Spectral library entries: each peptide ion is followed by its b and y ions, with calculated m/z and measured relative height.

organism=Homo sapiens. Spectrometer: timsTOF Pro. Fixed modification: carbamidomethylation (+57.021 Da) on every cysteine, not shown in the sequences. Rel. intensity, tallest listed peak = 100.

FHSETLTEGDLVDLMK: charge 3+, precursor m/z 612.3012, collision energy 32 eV
278.153(77) = y(2)
285.135(64) = b(2)
372.167(82) = b(3)
391.237(100) = y(3)
501.209(73) = b(4)
506.264(22) = y(4)
602.257(98) = b(5)
605.333(38) = y(5)
715.341(43) = b(6)
718.417(74) = y(6)
816.389(64) = b(7)
833.444(88) = y(7)
890.465(66) = y(8)
945.431(7) = b(8)
1019.508(46) = y(9)
1117.480(59) = b(10)
1120.555(66) = y(10)

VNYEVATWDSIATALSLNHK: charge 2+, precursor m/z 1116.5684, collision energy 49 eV
377.182(73) = b(3)
506.225(40) = b(4)
511.299(47) = y(4)
598.331(39) = y(5)
605.293(55) = b(5)
676.330(100) = b(6)
711.415(34) = y(6)
777.378(45) = b(7)
782.452(36) = y(7)
883.500(19) = y(8)
954.537(35) = y(9)
963.457(35) = b(8)
1067.621(20) = y(10)
1154.653(65) = y(11)
1269.680(46) = y(12)
1278.600(15) = b(11)
1627.844(24) = y(15)

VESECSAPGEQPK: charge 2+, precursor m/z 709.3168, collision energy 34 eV
229.118(52) = b(2)
244.166(80) = y(2)
501.267(63) = y(4)
605.224(59) = b(5)
655.341(68) = y(6)
726.378(45) = y(7)
763.293(33) = b(7)
813.410(48) = y(8)
973.441(72) = y(9)
1102.483(100) = y(10)
1174.468(41) = b(11)
1189.515(33) = y(11)
1318.558(47) = y(12)

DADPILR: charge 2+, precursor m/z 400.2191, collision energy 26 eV
288.203(27) = y(2)
401.287(53) = y(3)
498.340(100) = y(4)
613.367(36) = y(5)
684.404(17) = y(6)

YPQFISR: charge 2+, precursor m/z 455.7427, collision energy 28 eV
375.235(50) = y(3)
522.303(100) = y(4)
649.334(58) = b(5)
650.362(65) = y(5)
747.415(64) = y(6)

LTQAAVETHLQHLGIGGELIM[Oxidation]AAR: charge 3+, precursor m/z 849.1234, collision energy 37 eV
343.198(57) = b(3)
414.235(72) = b(4)
485.272(100) = b(5)
677.369(86) = y(13) 2+
690.397(46) = y(6)
713.383(31) = b(7)
750.402(89) = b(14) 2+
819.439(63) = y(7)
933.482(76) = y(9)
1031.049(56) = y(19) 2+

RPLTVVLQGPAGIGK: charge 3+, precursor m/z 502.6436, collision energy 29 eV
300.179(65) = y(7) 2+
317.218(26) = y(3)
333.719(51) = b(6) 2+
374.240(49) = y(4)
445.277(32) = y(5)
542.330(48) = y(6)
567.361(84) = b(5)
599.351(64) = y(7)
666.430(100) = b(6)
680.409(40) = b(14) 2+
727.410(33) = y(8)
779.514(68) = b(7)
840.494(40) = y(9)
939.562(10) = y(10)
964.594(22) = b(9)